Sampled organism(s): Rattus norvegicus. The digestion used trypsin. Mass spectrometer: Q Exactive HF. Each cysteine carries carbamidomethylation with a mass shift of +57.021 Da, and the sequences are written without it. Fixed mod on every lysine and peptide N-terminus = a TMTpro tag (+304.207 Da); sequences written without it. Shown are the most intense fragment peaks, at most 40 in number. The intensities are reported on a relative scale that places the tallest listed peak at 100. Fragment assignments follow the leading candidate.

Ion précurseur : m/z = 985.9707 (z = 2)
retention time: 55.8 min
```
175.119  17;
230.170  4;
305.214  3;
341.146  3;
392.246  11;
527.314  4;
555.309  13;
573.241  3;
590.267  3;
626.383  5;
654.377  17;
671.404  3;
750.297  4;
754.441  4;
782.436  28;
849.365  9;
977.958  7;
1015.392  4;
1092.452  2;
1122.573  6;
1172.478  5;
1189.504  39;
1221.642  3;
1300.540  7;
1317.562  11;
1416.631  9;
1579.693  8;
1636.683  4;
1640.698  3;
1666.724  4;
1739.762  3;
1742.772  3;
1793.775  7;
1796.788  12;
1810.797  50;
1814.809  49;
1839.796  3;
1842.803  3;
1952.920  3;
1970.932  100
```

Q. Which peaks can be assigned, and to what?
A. 1970.932 precursor, 1189.504 y9, 782.436 b4, 654.377 b3, 175.119 y1, 555.309 b2, 392.246 b1, 1317.562 y10, 849.365 y6, 1416.631 y11, 1579.693 y12, 1300.540 y10-NH3, 1122.573 b7, 626.383 a3, 1172.478 y9-NH3, 754.441 a4, 750.297 y5, 527.314 a2, 305.214 intact tag, 1221.642 b8, 341.146 internal PNE, 590.267 y4, 573.241 y4-NH3, 1092.452 y8

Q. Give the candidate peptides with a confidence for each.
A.
* SYVQPNEVCNWDR (confident)

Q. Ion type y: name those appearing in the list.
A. y1, y4, y5, y6, y8, y9, y10, y11 and y12.

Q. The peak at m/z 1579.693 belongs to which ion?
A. The ion y12 gives the peak at m/z 1579.693; it corresponds to the last 12 residues (YVQPNEVCNWDR), charge 1+.

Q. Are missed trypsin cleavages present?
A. No missed sites.